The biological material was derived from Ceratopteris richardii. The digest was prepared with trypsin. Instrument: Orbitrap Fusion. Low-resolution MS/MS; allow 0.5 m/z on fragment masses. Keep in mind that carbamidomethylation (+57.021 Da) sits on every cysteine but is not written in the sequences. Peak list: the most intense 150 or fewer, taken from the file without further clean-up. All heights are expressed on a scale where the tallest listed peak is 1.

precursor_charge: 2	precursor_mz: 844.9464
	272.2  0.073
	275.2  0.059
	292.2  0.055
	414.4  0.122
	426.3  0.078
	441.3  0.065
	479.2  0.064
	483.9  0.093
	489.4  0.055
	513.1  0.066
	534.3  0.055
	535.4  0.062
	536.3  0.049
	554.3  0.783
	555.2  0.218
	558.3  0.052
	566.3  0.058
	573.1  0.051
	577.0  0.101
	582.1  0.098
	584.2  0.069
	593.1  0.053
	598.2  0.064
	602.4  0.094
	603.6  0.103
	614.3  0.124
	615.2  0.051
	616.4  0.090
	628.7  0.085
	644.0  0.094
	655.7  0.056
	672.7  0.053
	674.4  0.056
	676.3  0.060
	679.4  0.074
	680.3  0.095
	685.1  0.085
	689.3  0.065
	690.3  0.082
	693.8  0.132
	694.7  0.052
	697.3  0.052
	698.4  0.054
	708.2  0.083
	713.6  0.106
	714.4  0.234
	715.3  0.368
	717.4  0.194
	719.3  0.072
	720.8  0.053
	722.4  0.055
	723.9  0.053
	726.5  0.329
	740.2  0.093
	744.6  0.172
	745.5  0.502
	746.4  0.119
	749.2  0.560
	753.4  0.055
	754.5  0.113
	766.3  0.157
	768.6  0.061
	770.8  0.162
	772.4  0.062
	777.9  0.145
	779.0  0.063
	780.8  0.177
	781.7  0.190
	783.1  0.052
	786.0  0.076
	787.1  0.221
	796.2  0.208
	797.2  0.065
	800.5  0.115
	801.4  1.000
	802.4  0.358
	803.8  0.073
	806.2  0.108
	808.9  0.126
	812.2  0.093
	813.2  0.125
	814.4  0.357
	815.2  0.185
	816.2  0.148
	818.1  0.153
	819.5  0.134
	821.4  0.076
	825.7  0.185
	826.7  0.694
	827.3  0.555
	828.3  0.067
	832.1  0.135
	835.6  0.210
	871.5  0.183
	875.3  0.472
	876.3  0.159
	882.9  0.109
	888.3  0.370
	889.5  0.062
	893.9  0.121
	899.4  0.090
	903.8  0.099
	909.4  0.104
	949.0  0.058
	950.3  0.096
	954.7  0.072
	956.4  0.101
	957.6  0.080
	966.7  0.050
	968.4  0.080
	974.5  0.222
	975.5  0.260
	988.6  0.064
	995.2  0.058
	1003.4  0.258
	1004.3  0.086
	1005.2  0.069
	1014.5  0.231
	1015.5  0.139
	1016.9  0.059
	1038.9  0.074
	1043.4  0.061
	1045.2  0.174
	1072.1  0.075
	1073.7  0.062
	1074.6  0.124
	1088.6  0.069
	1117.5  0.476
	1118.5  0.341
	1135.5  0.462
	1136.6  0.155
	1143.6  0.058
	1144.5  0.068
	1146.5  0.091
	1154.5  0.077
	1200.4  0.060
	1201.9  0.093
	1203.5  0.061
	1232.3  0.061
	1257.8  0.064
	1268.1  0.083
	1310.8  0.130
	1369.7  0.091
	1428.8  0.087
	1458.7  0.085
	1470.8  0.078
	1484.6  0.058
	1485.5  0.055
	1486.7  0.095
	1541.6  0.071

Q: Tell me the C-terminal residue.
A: Lysine, symbol K.

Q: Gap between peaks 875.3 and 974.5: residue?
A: For a gap of 99.2, the match is valine (V), with residue mass 99.1.

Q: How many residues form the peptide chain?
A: Residues: 16.

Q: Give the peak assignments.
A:
mz,ion
554.3,y5
717.4,y6
875.3,y8
974.5,y9
1073.7,y10
616.4,b6
715.3,b7
814.4,b8
871.5,b9
1135.5,b11
1428.8,b14
801.4,y7-NH3
1486.7,y14-H2O
598.2,b6-H2O
697.3,b7-H2O
698.4,b7-NH3
1117.5,b11-H2O
272.2,a3
555.2,y5 iso1
802.4,y7-NH3 iso1
815.2,b8 iso1
876.3,y8 iso1
1118.5,b11-H2O iso1
1136.6,b11 iso1

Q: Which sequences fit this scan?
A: AIDSTQVVGTYPPVNK
Assignment confidence: confident, 99%
Alternative assignments: none in contention

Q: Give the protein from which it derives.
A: Uncharacterized protein (KP509_04G010600, A0A8T2UQC2), residues 62 to 77.

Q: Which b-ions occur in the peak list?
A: b6, b7, b8, b9, b11 and b14.

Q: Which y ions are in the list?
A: y5, y6, y8, y9 and y10.